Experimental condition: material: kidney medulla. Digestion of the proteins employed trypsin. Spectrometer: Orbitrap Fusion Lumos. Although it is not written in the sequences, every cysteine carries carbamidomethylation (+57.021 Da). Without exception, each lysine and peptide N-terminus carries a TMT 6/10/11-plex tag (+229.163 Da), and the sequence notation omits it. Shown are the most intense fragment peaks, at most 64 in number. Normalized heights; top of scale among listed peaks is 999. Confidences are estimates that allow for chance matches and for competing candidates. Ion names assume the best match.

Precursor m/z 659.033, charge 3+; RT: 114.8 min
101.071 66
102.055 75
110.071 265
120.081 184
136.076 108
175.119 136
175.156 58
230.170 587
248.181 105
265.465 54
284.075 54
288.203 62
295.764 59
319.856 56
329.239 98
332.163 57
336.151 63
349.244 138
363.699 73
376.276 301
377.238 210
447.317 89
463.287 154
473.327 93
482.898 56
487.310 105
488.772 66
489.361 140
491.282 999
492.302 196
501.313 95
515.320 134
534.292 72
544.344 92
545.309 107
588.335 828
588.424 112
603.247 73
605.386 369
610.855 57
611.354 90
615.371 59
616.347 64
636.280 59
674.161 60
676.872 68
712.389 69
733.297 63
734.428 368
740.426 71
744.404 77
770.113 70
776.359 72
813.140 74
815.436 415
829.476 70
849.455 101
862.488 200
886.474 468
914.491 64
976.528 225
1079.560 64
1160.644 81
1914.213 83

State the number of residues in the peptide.
Length: 15 residues.

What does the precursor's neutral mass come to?
The calculation (m/z − 1.00728) × 3 returns 1974.077 Da.

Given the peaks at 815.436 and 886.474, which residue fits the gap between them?
They sit 71.038 apart, and that matches alanine (A) (residue mass 71.037).

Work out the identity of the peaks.
101.071,imm. Q
102.055,imm. E
136.076,imm. Y
175.119,y1
230.170,tag ion
288.203,y2
329.239,b1
363.699,y6-H2O^2+
491.282,y9-H2O^2+
492.302,b2
501.313,y4
605.386,b3
616.347,y5
734.428,b4
744.404,y6
815.436,y7
862.488,b5
886.474,y8
976.528,b6
1160.644,b8

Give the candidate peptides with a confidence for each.
VYLEQNLAAQDNVLR
Conf.: confident
Close rivals: none in contention